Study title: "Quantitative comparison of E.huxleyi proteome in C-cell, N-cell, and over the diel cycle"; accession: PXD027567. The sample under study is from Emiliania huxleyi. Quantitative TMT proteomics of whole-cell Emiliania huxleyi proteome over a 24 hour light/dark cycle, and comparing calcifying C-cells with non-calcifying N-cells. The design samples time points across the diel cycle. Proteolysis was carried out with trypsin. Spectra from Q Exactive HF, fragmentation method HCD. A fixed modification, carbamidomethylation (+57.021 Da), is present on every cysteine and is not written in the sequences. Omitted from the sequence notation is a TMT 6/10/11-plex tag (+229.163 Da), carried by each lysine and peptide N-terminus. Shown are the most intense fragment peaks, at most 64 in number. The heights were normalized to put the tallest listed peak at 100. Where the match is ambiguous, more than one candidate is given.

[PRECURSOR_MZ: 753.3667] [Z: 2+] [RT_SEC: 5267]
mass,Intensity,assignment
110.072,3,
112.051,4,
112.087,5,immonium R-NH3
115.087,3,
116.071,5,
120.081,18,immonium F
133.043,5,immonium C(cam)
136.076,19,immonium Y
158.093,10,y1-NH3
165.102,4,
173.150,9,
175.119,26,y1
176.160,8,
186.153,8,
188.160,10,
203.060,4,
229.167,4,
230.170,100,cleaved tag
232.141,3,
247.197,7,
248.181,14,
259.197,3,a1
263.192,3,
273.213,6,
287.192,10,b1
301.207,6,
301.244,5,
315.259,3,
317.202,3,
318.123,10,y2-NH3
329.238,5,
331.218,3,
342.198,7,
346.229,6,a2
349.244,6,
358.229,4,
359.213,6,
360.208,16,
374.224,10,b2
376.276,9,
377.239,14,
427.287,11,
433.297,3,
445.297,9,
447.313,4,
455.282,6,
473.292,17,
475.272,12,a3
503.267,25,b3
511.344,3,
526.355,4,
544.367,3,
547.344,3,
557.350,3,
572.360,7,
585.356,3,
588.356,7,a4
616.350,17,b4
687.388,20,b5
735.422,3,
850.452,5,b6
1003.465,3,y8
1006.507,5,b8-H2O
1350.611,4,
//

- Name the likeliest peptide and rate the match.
  1. GSEIAYSSFCR (99%)

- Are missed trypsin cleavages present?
  There are none.